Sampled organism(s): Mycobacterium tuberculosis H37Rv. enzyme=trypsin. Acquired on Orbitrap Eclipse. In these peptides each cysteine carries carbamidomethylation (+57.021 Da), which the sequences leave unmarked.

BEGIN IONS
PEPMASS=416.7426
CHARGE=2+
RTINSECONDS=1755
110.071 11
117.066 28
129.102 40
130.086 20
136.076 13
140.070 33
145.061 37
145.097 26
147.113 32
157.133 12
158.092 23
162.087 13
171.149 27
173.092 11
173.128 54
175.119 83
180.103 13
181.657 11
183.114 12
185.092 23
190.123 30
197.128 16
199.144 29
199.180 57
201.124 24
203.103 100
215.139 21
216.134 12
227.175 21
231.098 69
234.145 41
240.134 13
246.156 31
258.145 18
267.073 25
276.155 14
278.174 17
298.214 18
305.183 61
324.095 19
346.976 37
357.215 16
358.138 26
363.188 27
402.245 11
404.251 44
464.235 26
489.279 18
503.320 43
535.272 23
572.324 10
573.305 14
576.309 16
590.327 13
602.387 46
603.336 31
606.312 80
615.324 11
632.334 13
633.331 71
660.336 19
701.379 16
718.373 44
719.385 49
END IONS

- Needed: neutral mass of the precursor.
  By the relation M = (m/z − 1.00728) × 2, M is 831.471 Da.

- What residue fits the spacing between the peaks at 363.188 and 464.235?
  A residue mass of 101.048, that of threonine (T), matches the observed gap of 101.047.

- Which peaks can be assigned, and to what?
  129.102: y1-H2O, 130.086: y1-NH3, 147.113: y1, 199.180: a2, 227.175: b2, 258.145: y2-H2O, 276.155: y2, 298.214: b3, 357.215: int LAAT, 363.188: y3, 464.235: y4, 535.272: y5, 606.312: y6, 701.379: y7-H2O

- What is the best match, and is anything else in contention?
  {"ILAATSEK": "99%"}

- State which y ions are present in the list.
  y1, y2, y3, y4, y5 and y6.

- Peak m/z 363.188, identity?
  m/z 363.188, ion y3, the last 3 residues (SEK), charge 1+.

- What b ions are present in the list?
  b2 and b3.

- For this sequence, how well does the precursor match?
  The m/z should be 416.7424 in theory, so the error is +0.6 ppm.